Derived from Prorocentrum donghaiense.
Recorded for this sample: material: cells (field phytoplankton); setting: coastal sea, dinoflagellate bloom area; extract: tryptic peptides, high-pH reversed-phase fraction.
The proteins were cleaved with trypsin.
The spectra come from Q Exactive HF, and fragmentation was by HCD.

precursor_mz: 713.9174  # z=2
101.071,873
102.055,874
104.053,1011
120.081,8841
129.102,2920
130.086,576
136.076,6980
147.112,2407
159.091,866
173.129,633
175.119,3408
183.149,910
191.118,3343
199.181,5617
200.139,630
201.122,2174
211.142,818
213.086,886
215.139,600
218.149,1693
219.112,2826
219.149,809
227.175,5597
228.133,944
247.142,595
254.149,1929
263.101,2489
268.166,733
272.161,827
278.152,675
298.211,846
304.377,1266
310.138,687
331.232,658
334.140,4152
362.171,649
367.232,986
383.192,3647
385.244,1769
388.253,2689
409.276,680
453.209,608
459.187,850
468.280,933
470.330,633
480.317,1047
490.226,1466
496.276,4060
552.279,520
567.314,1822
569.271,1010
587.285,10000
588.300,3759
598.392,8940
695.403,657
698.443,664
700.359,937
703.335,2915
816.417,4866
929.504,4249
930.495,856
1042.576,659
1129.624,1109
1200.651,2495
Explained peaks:
ion	m/z
y1 +R	175.119
y5	588.300
y6 +D	703.335
y7 +L	816.417
y8 +L	929.504
y9 +L	1042.576
y10 +S	1129.624
y11 +A	1200.651
b2 +LL	227.175
b3 +A	298.211
b4 +S	385.244
b4-H2O	367.232
b5-H2O	480.317
a2	199.181
internal LAS-H2O	254.149
internal LAS	272.161
immonium Q	101.071
Peptide: LLASLLLDAVQDR
Posterior probability: 0.99
Mods: none
Elemental formula: C63H111N17O20
Monoisotopic mass: 1425.8191 Da
Precursor error: +0.8 ppm
Matched intensity: 31%
Bonds covered: 8 of 12
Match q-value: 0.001
Observed mass: 1425.820 Da
Order not fixed by the main ion series: A9-D12